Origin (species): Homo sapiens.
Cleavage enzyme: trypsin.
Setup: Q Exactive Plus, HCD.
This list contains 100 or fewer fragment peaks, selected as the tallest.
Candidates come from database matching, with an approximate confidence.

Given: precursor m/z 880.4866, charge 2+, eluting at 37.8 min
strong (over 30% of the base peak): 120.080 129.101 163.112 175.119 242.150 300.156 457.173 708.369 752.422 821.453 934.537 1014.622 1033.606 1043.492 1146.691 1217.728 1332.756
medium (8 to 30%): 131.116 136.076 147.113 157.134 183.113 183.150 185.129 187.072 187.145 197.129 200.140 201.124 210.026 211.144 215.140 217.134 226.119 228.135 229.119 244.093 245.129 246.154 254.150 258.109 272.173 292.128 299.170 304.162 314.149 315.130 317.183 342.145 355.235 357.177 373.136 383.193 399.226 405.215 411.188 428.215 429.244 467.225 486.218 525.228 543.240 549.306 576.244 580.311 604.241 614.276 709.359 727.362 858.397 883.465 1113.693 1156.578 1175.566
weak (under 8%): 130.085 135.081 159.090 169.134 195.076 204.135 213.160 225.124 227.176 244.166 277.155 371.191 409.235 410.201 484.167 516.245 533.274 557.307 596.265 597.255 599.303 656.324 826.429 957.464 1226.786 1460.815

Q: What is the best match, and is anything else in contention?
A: ADLQDALVILQLYER [confident, 99%]

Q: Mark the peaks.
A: {"immonium Y": 136.076, "int AL-CO": 157.134, "y1": 175.119, "int AL": 185.129, "b2": 187.072, "int DL-CO": 201.124, "int LV": 213.160, "int IL": 227.176, "int DL": 229.119, "int LQ": 242.150, "int QD": 244.093, "int LY": 277.155, "b3": 300.156, "y2": 304.162, "int QDA": 315.130, "int ILQ": 355.235, "int DLQ": 357.177, "int DALV": 399.226, "int QLY": 405.215, "b4-H2O": 410.201, "b4-NH3": 411.188, "b4": 428.215, "y3": 467.225, "b5-H2O": 525.228, "b5": 543.240, "y4": 580.311, "b6-H2O": 596.265, "b6-NH3": 597.255, "b6": 614.276, "y5": 708.369, "b7-H2O": 709.359, "b7": 727.362, "y6": 821.453, "b8": 826.429, "y7": 934.537, "y8": 1033.606, "y9": 1146.691, "y10": 1217.728, "y11": 1332.756, "y12": 1460.815}

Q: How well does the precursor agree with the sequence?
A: Error +4.0 ppm vs. calculated m/z 880.4831.

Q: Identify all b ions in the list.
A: b2, b3, b4, b5, b6, b7 and b8.